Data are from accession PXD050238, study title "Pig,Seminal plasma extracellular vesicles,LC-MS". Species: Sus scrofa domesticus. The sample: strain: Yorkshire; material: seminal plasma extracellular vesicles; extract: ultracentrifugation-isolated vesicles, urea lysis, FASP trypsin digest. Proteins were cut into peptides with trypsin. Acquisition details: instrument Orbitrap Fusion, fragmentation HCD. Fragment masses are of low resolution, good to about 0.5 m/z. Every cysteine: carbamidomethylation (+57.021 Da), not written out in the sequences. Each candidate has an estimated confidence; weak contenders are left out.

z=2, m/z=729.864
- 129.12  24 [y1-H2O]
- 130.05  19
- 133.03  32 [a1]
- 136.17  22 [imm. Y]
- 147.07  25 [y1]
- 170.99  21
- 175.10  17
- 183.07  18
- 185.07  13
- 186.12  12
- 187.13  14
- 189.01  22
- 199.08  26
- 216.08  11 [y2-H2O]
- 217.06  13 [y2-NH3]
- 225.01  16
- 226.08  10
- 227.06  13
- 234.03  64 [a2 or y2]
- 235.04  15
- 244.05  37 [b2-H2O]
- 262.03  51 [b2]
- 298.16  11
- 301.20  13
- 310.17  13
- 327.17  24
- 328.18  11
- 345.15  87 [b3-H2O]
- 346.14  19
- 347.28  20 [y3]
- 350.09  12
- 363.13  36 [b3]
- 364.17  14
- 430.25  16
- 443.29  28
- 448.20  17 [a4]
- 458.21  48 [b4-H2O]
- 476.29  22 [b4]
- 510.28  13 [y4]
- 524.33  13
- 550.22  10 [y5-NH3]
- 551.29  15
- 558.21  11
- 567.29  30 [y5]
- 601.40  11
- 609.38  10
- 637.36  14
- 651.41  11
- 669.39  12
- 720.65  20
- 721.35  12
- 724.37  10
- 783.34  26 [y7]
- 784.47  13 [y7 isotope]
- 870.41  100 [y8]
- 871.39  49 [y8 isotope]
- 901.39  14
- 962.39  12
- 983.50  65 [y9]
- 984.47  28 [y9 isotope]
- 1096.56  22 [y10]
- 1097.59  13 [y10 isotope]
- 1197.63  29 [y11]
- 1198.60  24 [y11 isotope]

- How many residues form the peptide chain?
  Length: 13 residues.

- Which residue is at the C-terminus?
  Lysine, K.

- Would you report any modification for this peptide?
  Nope.

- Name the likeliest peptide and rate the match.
  CTTLISSEGYISK [0.99]

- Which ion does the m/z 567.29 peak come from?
  m/z 567.29: y5, the last 5 residues (GYISK), charge 1+.